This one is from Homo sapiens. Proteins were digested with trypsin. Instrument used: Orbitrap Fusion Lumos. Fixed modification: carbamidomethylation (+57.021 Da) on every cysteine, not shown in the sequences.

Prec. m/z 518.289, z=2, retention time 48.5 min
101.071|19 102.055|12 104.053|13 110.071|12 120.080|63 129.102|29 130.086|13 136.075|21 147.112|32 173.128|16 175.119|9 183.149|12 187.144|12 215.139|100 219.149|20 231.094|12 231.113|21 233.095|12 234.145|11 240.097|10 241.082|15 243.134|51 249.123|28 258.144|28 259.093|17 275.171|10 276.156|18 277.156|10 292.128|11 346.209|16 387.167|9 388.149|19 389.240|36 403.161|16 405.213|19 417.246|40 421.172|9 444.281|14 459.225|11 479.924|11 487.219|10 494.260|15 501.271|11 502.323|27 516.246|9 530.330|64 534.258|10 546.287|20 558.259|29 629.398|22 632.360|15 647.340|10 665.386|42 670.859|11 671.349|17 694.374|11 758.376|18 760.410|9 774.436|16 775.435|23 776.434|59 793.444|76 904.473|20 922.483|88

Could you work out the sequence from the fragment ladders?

Since the precursor at m/z 518.289 has charge 2+, its neutral mass is 1034.563 Da.

Starting from water plus a proton (19.018), the y series reads from the C-terminus:
y1 147.112: +128.094 = K
y2 276.156: +129.044 = E
y3 389.240: +113.084 = L/I
y4 502.323: +113.083 = L/I
y5 665.386: +163.063 = Y
y6 793.444: +128.058 = Q
y7 922.483: +129.039 = E
Between the last y ion and the whole peptide (MH+): 113.09 = L/I

From a start of one proton (1.007), the b ions read from the N-terminal end:
b2 243.134: +242.127 = maybe E + L/I, or K + N; order not shown
b4 534.258: +291.124 = maybe Q + Y; order not shown
b5 647.340: +113.082 = L/I
From the final b ion to the whole peptide (MH+ minus water): 370.22 = an unresolved gap

This spectrum was matched to IEQYLLEK, which has a computed mass of 1034.565 Da. Note that the steps do not separate L from I.

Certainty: secure
Fragment ions:
a2 215.139
y7 922.483
y6 793.444
b2 243.134
y5 665.386
y3 389.240
y1 147.112
y1-H2O 129.102
y2-H2O 258.144
y4 502.323
y6-H2O 775.435
Imm-Y 136.075
y7-H2O 904.473
internal QYL 405.213
Imm-Q 101.071
y2 276.156
internal EQY-H2O 403.161
y1-NH3 130.086
Imm-E 102.055
internal QY 292.128
b4 534.258
b5 647.340
internal YL 277.156
b4-H2O 516.246
internal EQY 421.172
Probable co-eluting peptide: EEFVLAAQK (2+, m/z 517.78): b2 259.093, y2 275.171, y3 346.209, y4 417.246, y5 530.330, y6 629.398